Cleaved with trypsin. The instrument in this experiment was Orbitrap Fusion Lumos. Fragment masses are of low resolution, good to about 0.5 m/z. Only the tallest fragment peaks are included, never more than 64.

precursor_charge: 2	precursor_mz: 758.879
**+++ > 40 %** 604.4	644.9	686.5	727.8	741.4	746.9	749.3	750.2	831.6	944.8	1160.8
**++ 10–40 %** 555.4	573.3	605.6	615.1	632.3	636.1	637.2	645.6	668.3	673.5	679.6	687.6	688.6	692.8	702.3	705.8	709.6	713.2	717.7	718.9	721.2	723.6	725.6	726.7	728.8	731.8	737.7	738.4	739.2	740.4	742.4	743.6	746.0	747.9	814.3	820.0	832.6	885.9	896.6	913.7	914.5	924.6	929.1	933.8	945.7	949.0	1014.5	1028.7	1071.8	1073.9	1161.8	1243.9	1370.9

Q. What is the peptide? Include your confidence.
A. DLQSEINIDDVQK
Confidence: 99%

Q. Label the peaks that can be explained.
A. precursor-18(2+) = 750.2 | y7 = 831.6 | y8 = 944.8 | y5 = 604.4 | y10 = 1160.8 | b6 = 686.5 | y11(2+) = 644.9 | b8 = 913.7 | b6 13C = 687.6 | y7 13C = 832.6 | y8 13C = 945.7 | b5-18 = 555.4 | y9 = 1073.9 | b5 = 573.3 | b9 = 1028.7 | y10 13C = 1161.8 | b12 = 1370.9 | y6 = 717.7 | b8 13C = 914.5 | y5 13C = 605.6 | b8-17 = 896.6

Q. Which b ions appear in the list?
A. b5, b6, b8, b9 and b12.

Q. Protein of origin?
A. Uncharacterized protein (SELMODRAFT_445321, D8SHM8), residues 111 to 123; the same sequence is also encoded elsewhere (other genes: 1).